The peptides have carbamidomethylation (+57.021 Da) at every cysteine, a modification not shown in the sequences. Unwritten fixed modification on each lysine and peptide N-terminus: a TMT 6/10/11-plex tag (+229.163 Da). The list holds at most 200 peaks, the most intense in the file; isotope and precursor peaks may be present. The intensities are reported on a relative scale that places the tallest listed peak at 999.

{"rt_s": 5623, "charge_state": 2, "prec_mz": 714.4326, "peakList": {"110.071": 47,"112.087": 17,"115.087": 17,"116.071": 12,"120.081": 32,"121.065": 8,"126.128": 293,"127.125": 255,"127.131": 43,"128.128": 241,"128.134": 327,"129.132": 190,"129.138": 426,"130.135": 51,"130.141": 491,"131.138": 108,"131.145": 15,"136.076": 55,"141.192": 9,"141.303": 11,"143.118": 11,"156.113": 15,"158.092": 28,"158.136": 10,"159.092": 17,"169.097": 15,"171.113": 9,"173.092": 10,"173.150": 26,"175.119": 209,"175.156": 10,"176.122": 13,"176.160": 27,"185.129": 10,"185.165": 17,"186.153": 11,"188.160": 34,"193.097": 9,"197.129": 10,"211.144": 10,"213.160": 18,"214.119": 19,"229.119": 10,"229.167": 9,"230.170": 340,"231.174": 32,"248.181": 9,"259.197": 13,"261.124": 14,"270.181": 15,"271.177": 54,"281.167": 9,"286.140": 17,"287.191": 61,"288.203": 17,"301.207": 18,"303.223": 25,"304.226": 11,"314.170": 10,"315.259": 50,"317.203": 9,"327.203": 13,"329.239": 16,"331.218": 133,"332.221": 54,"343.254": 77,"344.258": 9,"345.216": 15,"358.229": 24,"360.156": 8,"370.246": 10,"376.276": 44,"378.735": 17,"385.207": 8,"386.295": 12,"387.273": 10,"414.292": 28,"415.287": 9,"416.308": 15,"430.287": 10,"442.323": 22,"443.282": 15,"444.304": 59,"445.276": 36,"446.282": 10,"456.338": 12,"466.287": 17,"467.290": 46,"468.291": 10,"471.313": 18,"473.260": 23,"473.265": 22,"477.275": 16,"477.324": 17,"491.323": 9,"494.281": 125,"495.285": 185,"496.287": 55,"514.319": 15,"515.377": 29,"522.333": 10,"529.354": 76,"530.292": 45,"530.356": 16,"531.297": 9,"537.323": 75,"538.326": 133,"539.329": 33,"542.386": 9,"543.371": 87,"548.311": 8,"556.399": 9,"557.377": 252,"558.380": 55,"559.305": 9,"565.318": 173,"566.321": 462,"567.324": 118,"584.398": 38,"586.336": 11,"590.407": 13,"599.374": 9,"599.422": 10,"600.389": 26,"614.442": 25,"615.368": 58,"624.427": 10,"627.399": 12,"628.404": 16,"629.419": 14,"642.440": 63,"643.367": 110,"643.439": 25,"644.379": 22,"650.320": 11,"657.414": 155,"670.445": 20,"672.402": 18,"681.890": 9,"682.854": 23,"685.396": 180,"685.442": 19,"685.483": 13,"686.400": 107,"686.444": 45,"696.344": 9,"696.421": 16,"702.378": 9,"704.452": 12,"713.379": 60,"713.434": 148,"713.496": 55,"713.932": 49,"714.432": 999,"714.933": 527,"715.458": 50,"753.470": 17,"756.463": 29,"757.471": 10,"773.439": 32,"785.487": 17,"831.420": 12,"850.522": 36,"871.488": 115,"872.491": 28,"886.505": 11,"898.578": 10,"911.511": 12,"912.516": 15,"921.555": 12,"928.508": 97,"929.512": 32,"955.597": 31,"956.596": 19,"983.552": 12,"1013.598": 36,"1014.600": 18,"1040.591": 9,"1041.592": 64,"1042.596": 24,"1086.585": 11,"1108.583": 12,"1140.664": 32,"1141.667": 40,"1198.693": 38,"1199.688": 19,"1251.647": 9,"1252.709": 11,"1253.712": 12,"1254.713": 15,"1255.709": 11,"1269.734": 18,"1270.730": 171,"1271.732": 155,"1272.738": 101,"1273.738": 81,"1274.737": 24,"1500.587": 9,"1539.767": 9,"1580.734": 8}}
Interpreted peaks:
- 175.12: y1+ +R
- 288.20: y2+ +L
- 387.27: y3+ +V
- 557.38: y5+ +GL
- 672.40: y6+ +N[+0.9840]
- 785.49: y7+ +I
- 898.58: y8+ +L
- 955.60: y9+ +G
- 1141.67: y10+ +W
- 287.19: b1+ +G
- 530.29: b3+ +WG
- 756.46: b5+ +LI
- 871.49: b6+ +N[+0.9840]
- 928.51: b7+ +G
- 1041.59: b8+ +L
- 1140.66: b9+ +V
- 158.09: y1-NH3+
- 271.18: y2-NH3+
- 370.25: y3-NH3+
- 259.20: a1+
- 445.28: a2+
- 1013.60: a8+
- 714.43: precursor++
- 270.18: int. GLV
- 286.14: int. IN[+0.9840]G
- 385.21: int. N[+0.9840]GLV
- 112.09: Imm-R-NH3
- 159.09: Imm-W
- 230.17: cleaved tag
- 126.13: reporter
- 127.13: reporter
- 127.13: reporter
- 128.13: reporter
- 128.13: reporter
- 129.13: reporter
- 129.14: reporter
- 130.14: reporter
- 130.14: reporter
- 131.14: reporter
- 131.15: reporter
- 176.12: y1+ M+1
- 231.17: cleaved tag M+1
- 446.28: a2+ M+1
- 531.30: b3+ M+1
- 558.38: y5+ M+1
- 714.93: precursor++ M+1
- 757.47: b5+ M+1
- 872.49: b6+ M+1
- 929.51: b7+ M+1
- 956.60: y9+ M+1
- 1014.60: a8+ M+1
- 1042.60: b8+ M+1
ID: GWGLIN[+0.9840]GLVLR 99%
Modified residues: deamidation on N6
Calculated monoisotopic mass: 1426.8499 Da
Precursor error: +0.5 ppm
Share of listed intensity explained: 52%
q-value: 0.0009

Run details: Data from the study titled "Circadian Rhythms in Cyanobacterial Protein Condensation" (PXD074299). Taxon: Synechococcus elongatus PCC 7942 = FACHB-805. Sample conditions: strain: PCC 7942; time: dusk; extract: insoluble pellet fraction. Proteolytic enzyme: trypsin. Precursors were fragmented using HCD; instrument: Orbitrap Fusion Lumos.